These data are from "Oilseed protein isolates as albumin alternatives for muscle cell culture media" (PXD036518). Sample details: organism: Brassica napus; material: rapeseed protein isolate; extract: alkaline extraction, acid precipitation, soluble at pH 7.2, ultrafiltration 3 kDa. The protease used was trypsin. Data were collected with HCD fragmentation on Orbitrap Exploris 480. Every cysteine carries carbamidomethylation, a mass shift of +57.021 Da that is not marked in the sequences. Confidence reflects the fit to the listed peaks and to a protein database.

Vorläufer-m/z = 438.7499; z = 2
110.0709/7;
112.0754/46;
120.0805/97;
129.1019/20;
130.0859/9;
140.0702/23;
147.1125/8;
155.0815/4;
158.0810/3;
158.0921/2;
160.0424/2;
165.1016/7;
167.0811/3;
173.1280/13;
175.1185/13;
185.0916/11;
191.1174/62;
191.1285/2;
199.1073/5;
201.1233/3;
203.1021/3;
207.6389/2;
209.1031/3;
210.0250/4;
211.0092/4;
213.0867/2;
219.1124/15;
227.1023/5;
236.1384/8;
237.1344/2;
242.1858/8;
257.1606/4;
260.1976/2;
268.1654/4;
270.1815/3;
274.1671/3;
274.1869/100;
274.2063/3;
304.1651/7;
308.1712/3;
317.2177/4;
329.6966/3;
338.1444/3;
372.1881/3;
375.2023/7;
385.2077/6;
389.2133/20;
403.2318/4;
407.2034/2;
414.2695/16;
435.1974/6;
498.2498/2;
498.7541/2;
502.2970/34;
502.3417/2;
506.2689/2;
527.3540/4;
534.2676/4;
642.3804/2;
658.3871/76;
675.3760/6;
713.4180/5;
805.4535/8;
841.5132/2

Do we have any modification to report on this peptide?
Yes, list formylation on K3.

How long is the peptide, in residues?
It has 7 residues.

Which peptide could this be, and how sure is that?
AFK[Formyl]IDVR (strong, 90%)

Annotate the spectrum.
120.0805 is F immonium; 158.0921 is y1-NH3+; 175.1185 is y1+; 191.1174 is a2+; 219.1124 is b2+; 242.1858 is internal-K[Formyl]I-CO; 257.1606 is y2-NH3+; 270.1815 is internal-K[Formyl]I; 274.1869 is y2+; 304.1651 is internal-FK[Formyl]; 329.6966 is y5++; 372.1881 is y3-NH3+; 375.2023 is b3+; 385.2077 is internal-K[Formyl]ID; 389.2133 is y3+; 403.2318 is y6++; 502.2970 is y4+; 658.3871 is y5+; 805.4535 is y6+

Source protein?
Cruciferin BnC1 (BnC1, P33523, Brassica napus), residues 254 to 260 (other genes whose proteins hold it: 12).